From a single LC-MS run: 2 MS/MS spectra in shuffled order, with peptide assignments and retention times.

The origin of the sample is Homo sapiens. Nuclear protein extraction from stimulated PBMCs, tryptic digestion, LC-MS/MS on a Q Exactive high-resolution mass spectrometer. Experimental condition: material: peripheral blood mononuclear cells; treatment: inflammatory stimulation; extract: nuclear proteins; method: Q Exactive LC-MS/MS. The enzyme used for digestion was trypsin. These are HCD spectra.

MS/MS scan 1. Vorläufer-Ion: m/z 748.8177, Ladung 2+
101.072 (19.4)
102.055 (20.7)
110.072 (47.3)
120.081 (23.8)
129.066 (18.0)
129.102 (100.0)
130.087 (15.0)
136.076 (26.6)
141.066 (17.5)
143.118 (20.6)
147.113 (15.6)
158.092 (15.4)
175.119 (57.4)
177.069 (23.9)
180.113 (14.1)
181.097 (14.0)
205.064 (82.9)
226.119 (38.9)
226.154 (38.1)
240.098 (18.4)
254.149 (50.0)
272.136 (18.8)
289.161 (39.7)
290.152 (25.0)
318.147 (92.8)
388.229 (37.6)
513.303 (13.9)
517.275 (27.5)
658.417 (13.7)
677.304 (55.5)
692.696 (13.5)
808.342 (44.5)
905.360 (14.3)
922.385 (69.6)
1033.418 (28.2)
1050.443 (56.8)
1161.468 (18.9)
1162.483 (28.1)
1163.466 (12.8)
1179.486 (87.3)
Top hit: M[Oxidation]GIEQNMC[Carbamidomethyl]EVNR
Reliability: almost certain
Matched peaks: 101.072 Imm-Q; 102.055 Imm-E; 141.066 b2-CH4SO; 158.092 y1-NH3; 175.119 y1; 177.069 a2; 205.064 b2; 254.149 b3-CH4SO; 272.136 y2-NH3; 289.161 y2; 290.152 a3; 318.147 b3; 388.229 y3; 517.275 y4; 677.304 y5; 808.342 y6; 905.360 y7-NH3; 922.385 y7; 1033.418 y8-NH3; 1050.443 y8; 1161.468 y9-H2O; 1179.486 y9
RT: 22.1 min

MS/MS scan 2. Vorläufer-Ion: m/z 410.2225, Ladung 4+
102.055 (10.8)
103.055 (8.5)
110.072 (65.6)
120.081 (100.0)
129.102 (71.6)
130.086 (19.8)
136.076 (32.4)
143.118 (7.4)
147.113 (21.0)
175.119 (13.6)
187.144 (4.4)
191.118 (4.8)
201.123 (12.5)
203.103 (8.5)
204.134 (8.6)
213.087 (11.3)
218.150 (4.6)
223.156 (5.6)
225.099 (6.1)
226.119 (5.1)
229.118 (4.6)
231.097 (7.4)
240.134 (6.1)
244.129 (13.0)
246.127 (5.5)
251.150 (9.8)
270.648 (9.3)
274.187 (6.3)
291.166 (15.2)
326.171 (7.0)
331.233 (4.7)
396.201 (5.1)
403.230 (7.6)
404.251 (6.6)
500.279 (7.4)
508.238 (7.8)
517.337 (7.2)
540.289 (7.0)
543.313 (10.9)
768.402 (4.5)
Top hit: KDTYIENEKLISGK
Reliability: almost certain
Matched peaks: 102.055 Imm-E; 129.102 y1-H2O; 130.086 y1-NH3; 136.076 Imm-Y; 147.113 y1; 204.134 y2; 226.119 b2-H2O; 244.129 b2; 291.166 y3; 404.251 y4; 500.279 y9-H2O^2+; 508.238 b4; 517.337 y5
RT: 18.0 min